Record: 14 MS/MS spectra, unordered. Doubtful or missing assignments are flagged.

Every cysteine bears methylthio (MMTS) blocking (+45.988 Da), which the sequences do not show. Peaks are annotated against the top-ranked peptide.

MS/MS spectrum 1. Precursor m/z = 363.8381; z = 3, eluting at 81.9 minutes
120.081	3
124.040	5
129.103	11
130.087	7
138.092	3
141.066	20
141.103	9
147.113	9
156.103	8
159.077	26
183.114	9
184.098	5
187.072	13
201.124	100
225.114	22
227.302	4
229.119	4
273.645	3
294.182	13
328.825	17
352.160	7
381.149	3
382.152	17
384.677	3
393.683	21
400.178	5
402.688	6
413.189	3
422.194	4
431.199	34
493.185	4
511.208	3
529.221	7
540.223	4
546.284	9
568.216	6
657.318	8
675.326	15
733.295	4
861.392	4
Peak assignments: -
Possible sequences: unidentified

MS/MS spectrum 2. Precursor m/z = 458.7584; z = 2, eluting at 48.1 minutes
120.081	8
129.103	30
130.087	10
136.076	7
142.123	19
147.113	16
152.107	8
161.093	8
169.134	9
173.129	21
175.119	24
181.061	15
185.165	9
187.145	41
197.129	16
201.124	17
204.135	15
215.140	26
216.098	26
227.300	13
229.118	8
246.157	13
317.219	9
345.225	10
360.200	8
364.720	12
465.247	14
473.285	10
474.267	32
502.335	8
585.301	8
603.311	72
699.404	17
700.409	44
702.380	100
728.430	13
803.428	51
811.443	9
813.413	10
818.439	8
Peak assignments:
175.12,y1 +R
246.16,y2 +A
474.27,y4 +ID
702.38,y6 +DI
803.43,y7 +T
215.14,b2 +LT
197.13,b2-H2O
187.15,a2
Possible sequences:
1. LTDIIDAR [more likely than not]

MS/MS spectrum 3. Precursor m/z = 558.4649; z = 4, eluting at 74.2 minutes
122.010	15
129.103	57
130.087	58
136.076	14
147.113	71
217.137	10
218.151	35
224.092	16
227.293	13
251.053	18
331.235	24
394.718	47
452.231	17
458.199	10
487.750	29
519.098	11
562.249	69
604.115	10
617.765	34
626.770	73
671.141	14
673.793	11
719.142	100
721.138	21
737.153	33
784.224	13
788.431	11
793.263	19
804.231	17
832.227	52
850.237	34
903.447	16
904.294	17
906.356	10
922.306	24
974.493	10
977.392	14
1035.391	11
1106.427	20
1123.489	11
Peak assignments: -
Possible sequences: no confident match

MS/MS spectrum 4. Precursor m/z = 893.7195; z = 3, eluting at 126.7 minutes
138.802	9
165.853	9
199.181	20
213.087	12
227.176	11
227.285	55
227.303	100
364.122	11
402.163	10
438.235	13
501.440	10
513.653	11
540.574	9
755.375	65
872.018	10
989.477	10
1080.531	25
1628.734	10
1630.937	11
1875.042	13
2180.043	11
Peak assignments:
438.24,y3 +YQK
755.38,y6 +PGY
1080.53,y9 +PDL
227.18,b2 +II
199.18,a2
Possible sequences:
1. IICPGCGIFMQDNDPDLPGYYQK [about even]

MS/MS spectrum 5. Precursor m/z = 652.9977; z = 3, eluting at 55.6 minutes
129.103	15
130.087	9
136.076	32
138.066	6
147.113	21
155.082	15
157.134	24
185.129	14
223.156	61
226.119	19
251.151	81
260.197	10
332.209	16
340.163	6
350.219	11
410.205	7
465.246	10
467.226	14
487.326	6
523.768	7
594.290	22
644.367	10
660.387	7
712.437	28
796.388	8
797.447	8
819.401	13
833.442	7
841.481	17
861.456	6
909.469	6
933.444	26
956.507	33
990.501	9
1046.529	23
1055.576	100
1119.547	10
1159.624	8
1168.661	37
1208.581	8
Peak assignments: -
Possible sequences: none found

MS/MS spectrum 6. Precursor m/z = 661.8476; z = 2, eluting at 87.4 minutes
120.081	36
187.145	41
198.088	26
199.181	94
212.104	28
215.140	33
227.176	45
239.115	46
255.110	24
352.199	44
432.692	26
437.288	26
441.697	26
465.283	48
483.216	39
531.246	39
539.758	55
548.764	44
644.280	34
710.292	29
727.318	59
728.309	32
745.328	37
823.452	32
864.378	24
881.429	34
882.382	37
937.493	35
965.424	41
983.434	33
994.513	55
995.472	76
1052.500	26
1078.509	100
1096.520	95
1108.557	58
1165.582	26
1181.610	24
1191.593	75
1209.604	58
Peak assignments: -
Possible sequences: unidentified

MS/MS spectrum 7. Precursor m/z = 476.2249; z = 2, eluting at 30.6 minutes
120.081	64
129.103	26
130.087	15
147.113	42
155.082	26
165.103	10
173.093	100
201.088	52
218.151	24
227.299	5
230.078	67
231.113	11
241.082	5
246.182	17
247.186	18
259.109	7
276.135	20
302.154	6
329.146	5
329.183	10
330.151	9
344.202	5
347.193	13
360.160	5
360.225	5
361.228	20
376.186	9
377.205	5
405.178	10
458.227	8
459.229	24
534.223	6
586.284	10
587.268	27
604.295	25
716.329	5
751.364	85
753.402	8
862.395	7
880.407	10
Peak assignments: -
Possible sequences: unassigned

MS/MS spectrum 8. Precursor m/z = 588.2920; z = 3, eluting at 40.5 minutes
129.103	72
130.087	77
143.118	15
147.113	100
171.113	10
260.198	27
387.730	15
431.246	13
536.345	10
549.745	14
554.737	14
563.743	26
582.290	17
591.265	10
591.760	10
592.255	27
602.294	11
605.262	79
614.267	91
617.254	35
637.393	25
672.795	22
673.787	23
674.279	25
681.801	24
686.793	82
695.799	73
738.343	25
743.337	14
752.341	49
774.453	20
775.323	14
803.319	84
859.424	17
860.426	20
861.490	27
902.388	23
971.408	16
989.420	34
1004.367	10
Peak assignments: -
Possible sequences: no reliable match

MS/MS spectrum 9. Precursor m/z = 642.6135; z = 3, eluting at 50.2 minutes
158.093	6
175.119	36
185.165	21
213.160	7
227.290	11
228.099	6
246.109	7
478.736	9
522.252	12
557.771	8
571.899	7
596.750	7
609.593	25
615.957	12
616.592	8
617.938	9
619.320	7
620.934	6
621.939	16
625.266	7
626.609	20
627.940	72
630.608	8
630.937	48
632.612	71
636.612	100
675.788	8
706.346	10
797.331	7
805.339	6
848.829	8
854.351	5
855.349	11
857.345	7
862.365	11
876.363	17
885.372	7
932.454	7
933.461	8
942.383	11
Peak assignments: -
Possible sequences: not identified

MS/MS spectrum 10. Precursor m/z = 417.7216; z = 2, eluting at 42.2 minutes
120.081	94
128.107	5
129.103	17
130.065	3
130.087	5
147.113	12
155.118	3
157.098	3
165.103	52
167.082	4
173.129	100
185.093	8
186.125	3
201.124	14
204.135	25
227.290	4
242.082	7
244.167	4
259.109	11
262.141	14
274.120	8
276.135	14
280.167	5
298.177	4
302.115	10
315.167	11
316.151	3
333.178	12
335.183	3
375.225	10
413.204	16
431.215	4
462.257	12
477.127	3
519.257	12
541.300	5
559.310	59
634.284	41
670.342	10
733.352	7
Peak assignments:
147.11,y1 +K
262.14,y2 +D
375.23,y3 +L
462.26,y4 +S
559.31,y5 +P
276.14,b2 +FQ
129.10,y1-H2O
130.09,y1-NH3
541.30,y5-H2O
670.34,y6-NH3
335.18,y6-H2O(2+)
259.11,b2-NH3
280.17,internal PSL-H2O
298.18,internal PSL
316.15,internal SLD
413.20,internal PSLD
120.08,immonium F
Possible sequences:
1. FQPSLDK [highly likely]
Calculated mass: 833.4283 Da

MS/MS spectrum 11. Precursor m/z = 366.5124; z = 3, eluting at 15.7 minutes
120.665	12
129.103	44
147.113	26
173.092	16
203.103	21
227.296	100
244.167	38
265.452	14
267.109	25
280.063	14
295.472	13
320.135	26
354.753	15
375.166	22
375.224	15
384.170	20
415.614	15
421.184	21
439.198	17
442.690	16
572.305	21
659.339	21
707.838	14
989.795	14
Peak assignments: -
Possible sequences: none found

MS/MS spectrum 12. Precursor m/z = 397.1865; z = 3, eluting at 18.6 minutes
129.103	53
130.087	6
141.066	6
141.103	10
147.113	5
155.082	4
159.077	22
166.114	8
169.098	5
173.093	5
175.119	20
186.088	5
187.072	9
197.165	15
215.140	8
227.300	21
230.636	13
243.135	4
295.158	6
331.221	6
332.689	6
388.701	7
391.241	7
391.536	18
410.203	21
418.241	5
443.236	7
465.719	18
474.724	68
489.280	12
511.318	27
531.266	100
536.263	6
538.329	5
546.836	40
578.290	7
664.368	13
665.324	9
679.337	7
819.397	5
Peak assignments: -
Possible sequences: none found

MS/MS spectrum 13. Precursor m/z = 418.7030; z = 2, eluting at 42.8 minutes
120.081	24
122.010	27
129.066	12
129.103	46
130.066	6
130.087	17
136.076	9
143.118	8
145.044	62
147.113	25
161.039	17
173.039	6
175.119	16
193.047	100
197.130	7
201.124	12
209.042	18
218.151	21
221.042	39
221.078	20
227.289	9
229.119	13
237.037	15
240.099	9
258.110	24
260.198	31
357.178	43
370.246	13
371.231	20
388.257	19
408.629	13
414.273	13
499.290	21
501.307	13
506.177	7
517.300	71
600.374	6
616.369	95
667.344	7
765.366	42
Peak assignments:
147.11,y1 +K
260.20,y2 +L
388.26,y3 +Q
517.30,y4 +E
616.37,y5 +V
765.37,y6 +C
221.04,b2 +AC
129.10,y1-H2O
130.09,y1-NH3
370.25,y3-H2O
371.23,y3-NH3
499.29,y4-H2O
193.05,a2
201.12,internal VE-CO
229.12,internal VE
240.10,internal EQ-H2O
258.11,internal EQ
357.18,internal VEQ
506.18,internal CVEQ
Possible sequences:
1. ACVEQLK [almost certain]
Calculated mass: 835.3932 Da

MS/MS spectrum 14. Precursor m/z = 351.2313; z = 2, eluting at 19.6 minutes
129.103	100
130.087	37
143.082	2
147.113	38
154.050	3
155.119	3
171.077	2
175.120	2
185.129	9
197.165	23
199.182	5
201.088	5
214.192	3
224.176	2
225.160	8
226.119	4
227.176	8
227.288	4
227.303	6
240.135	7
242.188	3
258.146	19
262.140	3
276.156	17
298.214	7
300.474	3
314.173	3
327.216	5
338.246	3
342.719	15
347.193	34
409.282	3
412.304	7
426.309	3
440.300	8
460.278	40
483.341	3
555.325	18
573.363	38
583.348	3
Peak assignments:
347.19,y4
460.28,y5 +L
573.36,y6 +L
242.19,b2 +KL
224.18,b2-H2O
225.16,b2-NH3
338.25,b3-NH3
214.19,a2
342.72,p-NH3(2+)
240.14,internal GVT-H2O
258.15,internal GVT
Possible sequences:
1. KLLGVTA [less likely]

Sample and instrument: In terms of species, the sample is from Arabidopsis thaliana. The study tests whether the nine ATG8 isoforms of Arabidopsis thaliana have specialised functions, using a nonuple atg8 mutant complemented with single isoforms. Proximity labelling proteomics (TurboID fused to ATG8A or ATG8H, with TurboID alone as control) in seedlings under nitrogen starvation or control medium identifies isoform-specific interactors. Experimental condition: strain: Col-0; material: seedlings, 7-day-old; extract: streptavidin pull-down of biotinylated proteins, on-bead trypsin digest. Protease used: trypsin. MS/MS on Orbitrap Exploris 480, fragmentation by HCD.